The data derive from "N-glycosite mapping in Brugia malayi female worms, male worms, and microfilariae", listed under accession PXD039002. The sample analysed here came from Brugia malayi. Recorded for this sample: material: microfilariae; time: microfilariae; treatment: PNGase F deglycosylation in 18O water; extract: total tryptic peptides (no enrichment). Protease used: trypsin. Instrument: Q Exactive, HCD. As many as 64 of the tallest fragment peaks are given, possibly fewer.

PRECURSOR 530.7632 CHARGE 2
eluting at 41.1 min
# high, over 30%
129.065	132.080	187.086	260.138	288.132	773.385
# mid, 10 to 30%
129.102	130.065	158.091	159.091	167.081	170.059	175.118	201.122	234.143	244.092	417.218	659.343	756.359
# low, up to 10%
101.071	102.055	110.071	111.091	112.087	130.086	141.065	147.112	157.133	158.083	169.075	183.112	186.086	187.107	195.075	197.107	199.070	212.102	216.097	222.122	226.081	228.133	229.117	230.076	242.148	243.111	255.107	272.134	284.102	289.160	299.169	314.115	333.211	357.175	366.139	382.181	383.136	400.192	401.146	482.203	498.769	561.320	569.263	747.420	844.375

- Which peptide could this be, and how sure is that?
  * TWNELQNR: 99%

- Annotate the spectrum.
  175.118,y1
289.160,y2
417.218,y3
659.343,y5
773.385,y6
288.132,b2
158.091,y1-17
272.134,y2-17
400.192,y3-17
756.359,y6-17
260.138,a2
216.097,int NE-28
226.081,int NE-18
242.148,int LQ
244.092,int NE
357.175,int NEL
101.071,imm. Q
102.055,imm. E
112.087,imm. R-17
159.091,imm. W

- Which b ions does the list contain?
  b2.

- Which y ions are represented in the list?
  y1, y2, y3, y5 and y6.

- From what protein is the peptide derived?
  Carboxypeptidase (bma-ctsa-1.1, A0A0J9XPA0), residues 220 to 227.

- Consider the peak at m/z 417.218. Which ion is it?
  m/z 417.218 = y3; the last 3 residues (QNR), charge 1+.